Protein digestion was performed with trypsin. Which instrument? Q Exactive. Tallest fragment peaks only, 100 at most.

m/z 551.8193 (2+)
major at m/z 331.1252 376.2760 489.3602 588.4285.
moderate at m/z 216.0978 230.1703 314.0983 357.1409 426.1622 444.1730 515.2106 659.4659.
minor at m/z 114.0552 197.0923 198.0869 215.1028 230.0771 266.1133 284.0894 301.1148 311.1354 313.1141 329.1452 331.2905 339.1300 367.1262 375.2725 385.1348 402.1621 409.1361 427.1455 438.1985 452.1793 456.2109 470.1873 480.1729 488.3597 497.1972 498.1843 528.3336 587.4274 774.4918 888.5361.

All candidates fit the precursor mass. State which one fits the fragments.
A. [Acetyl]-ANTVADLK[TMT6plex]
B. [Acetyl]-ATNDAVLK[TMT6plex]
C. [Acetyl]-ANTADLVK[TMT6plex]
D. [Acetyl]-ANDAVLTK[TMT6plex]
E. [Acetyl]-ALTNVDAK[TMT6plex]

B ([Acetyl]-ATNDAVLK[TMT6plex]). Matched ions (b and y): 5 for A, 11 for B, 6 for C, 2 for D and 2 for E.

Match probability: 99%
Marked peaks: b1 (114.06) | b2-H2O (197.09) | int TN-H2O (198.09) | b2 (215.10) | int TN (216.10) | int ND (230.08) | cleaved tag (230.17) | int NDA (301.11) | b3-H2O (311.14) | int TND-H2O (313.11) | b3 (329.15) | int TND (331.13) | y1 (376.28) | int TNDA (402.16) | b4-H2O (426.16) | b4-NH3 (427.15) | b4 (444.17) | y2 (489.36) | b5-H2O (497.20) | b5-NH3 (498.18) | b5 (515.21) | y3 (588.43) | y4 (659.47) | y5 (774.49) | y6 (888.54)